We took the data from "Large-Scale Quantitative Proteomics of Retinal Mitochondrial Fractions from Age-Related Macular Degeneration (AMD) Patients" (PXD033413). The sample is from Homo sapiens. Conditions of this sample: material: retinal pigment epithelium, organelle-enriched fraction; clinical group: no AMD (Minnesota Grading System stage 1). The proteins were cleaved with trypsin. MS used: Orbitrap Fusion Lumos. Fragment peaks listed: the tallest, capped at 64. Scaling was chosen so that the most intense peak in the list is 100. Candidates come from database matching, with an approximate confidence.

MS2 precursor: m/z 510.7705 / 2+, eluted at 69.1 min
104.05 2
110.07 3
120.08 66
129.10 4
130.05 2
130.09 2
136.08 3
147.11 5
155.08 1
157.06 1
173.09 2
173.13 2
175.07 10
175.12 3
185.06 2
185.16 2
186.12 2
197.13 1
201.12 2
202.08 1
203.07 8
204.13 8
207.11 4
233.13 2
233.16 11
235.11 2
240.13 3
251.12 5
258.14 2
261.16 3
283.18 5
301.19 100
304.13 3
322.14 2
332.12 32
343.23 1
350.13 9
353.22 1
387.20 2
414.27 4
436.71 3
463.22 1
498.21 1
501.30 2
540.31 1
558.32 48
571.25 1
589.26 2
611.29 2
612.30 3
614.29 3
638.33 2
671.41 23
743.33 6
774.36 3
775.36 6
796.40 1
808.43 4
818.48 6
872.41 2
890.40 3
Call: DSFLGSIPGK
Match probability: 0.99
Formula: C46H73N11O15 | Mass error: -2.3 ppm | Explained intensity: 83% | Cleavages seen: 8 of 9 | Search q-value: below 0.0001 | Organism: Homo sapiens | Neutral mass: 1019.526 Da | Order not shown by the fragments: D1-S2
Ion assignments: 120.08 -> imm F | 129.10 -> y1-H2O+ | 130.09 -> y1-NH3+ | 147.11 -> y1+ | 155.08 -> PG internal | 173.13 -> SI-CO internal | 175.07 -> a2+ | 185.06 -> b2-H2O+ | 186.12 -> y2-H2O+ | 201.12 -> SI internal | 203.07 -> b2+ | 204.13 -> y2+ | 207.11 -> SF-CO internal | 233.16 -> FL-CO internal | 235.11 -> SF internal | 240.13 -> LGS-H2O internal | 258.14 -> LGS internal | 261.16 -> FL internal | 283.18 -> y3-H2O+ | 301.19 -> y3+ | 322.14 -> a3+ | 332.12 -> b3-H2O+ | 350.13 -> b3+ | 414.27 -> y4+ | 463.22 -> b4+ | 501.30 -> y5+ | 540.31 -> y6-H2O+ | 558.32 -> y6+ | 589.26 -> b6-H2O+ | 671.41 -> y7+ | 818.48 -> y8+